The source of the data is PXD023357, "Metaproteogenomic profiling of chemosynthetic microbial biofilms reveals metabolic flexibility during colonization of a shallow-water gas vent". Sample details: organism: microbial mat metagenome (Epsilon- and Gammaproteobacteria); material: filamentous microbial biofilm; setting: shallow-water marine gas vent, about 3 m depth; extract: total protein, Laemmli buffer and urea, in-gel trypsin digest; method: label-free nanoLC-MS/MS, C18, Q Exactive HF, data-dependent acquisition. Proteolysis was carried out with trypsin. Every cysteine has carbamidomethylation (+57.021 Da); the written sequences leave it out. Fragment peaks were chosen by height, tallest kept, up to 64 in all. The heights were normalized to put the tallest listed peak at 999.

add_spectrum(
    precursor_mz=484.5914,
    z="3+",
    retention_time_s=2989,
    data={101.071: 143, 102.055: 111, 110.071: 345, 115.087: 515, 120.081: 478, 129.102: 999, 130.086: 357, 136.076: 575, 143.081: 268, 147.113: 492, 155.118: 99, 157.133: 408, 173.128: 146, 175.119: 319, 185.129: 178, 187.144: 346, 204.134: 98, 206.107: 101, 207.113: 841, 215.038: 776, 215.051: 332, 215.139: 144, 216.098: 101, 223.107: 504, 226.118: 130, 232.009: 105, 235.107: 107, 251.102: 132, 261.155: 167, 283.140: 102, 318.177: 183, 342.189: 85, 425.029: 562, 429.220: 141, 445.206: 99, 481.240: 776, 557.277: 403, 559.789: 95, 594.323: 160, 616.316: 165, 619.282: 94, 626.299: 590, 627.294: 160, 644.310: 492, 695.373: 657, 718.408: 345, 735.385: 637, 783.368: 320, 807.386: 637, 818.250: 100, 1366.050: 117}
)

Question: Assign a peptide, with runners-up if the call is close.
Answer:
1. RNASQSITIYGNK | 99%

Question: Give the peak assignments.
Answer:
* 101.071 = imm Q
* 129.102 = y1-18
* 130.086 = y1-17
* 136.076 = imm Y
* 147.113 = y1
* 206.107 = b4-18^2
* 261.155 = y2
* 318.177 = y3
* 342.189 = b3
* 429.220 = b4
* 481.240 = y4
* 557.277 = b5
* 594.323 = y5
* 616.316 = a6
* 626.299 = b6-18
* 644.310 = b6
* 695.373 = y6

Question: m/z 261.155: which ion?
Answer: m/z 261.155 is identified as y2, representing the last 2 residues (NK), charge 1+.

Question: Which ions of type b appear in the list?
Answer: b3, b4, b5 and b6.

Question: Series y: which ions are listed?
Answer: y1, y2, y3, y4, y5 and y6.